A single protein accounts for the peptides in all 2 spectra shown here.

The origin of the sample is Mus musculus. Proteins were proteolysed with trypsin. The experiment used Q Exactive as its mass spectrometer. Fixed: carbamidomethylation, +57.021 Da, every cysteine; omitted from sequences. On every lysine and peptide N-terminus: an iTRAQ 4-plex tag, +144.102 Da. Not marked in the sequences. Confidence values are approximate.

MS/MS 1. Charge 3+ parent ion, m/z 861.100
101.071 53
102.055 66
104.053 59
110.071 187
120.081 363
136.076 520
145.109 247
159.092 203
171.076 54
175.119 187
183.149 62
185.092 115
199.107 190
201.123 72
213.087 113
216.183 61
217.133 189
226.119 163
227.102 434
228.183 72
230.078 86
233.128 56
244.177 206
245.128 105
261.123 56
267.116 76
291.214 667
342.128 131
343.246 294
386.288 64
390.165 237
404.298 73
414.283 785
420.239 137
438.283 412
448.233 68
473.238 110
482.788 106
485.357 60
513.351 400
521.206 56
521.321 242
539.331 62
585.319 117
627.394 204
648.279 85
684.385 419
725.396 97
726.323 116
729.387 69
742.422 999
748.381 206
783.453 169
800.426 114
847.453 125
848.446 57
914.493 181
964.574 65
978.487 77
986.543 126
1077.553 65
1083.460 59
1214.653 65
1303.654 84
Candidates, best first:
* VVAVNDPFIDPEYMVYM[+15.9949]FK (very strong)
Fragment ions:
101.071 53 ?
102.055 66 immonium E
104.053 59 immonium M
110.071 187 ?
120.081 363 immonium F
136.076 520 immonium Y
145.109 247 tag ion
159.092 203 ?
171.076 54 ?
175.119 187 ?
183.149 62 ?
185.092 115 int(DP-CO)
199.107 190 int(PE-CO)
201.123 72 ?
213.087 113 int(DP)
216.183 61 a1
217.133 189 int(PF-CO)
226.119 163 ?
227.102 434 int(PE)
228.183 72 ?
230.078 86 int(ND)
233.128 56 ?
244.177 206 b1
245.128 105 int(PF)
261.123 56 ?
267.116 76 ?
291.214 667 y1
342.128 131 int(DPE)
343.246 294 b2
386.288 64 a3
390.165 237 int(PEY)
404.298 73 ?
414.283 785 b3
420.239 137 ?
438.283 412 y2
448.233 68 ?
473.238 110 int(DPFI)
482.788 106 ?
485.357 60 a4
513.351 400 b4
521.206 56 int(PEYM)
521.321 242 y3-CH4SO
539.331 62 ?
585.319 117 y3
627.394 204 b5
648.279 85 ?
684.385 419 y4-CH4SO
725.396 97 b6-NH3
726.323 116 ?
729.387 69 ?
742.422 999 b6
748.381 206 y4
783.453 169 y5-CH4SO
800.426 114 ?
847.453 125 y5
848.446 57 ?
914.493 181 y6-CH4SO
964.574 65 ?
978.487 77 y6
986.543 126 b8
1077.553 65 y7-CH4SO
1083.460 59 ?
1214.653 65 b10
1303.654 84 y9-CH4SO

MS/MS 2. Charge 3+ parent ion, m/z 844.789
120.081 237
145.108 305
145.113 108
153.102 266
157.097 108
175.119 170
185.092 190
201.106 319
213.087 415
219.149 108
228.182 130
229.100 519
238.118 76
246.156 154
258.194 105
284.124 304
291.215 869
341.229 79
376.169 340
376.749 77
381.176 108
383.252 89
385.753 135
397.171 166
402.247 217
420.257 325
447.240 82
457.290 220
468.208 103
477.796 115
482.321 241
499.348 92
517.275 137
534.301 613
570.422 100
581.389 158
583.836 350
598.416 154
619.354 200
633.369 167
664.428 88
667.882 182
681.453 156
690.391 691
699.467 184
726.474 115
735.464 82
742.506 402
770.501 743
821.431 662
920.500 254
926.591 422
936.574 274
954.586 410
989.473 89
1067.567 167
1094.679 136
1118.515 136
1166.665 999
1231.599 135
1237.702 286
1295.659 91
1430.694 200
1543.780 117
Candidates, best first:
* RVVVTAPSPDAPMFVMGVNEK (very strong)
Fragment ions:
120.081 237 immonium F
145.108 305 tag ion
145.113 108 ?
153.102 266 ?
157.097 108 int(GV)
175.119 170 ?
185.092 190 int(PS)
201.106 319 int(PM-CO)
213.087 415 int(PD)
219.149 108 ?
228.182 130 ?
229.100 519 int(PM)
238.118 76 ?
246.156 154 ?
258.194 105 ?
284.124 304 int(PDA)
291.215 869 y1
341.229 79 b5-H2O++
376.169 340 int(PMF)
376.749 77 b6-H2O++
381.176 108 int(PDAP)
383.252 89 b2-NH3
385.753 135 b6++
397.171 166 int(PSPD)
402.247 217 y2-H2O
420.257 325 y2
447.240 82 ?
457.290 220 ?
468.208 103 int(PSPDA)
477.796 115 b8++
482.321 241 b3-NH3
499.348 92 b3
517.275 137 y3-NH3
534.301 613 y3
570.422 100 a4
581.389 158 b4-NH3
583.836 350 b10++
598.416 154 b4
619.354 200 b11++
633.369 167 y4
664.428 88 ?
667.882 182 b12++
681.453 156 b5-H2O
690.391 691 y5
699.467 184 b5
726.474 115 ?
735.464 82 ?
742.506 402 a6
770.501 743 b6
821.431 662 y6
920.500 254 y7
926.591 422 a8
936.574 274 b8-H2O
954.586 410 b8
989.473 89 ?
1067.567 167 y8
1094.679 136 ?
1118.515 136 ?
1166.665 999 b10
1231.599 135 ?
1237.702 286 b11
1295.659 91 y10
1430.694 200 ?
1543.780 117 ?

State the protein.
Glyceraldehyde-3-phosphate dehydrogenase, testis-specific (Gapdhs, Q64467).

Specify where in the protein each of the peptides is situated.
VVAVNDPFIDPEYMVYMFK (133-151), RVVVTAPSPDAPMFVMGVNEK (221-241).

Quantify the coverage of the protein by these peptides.
40 of 440 residues (9%).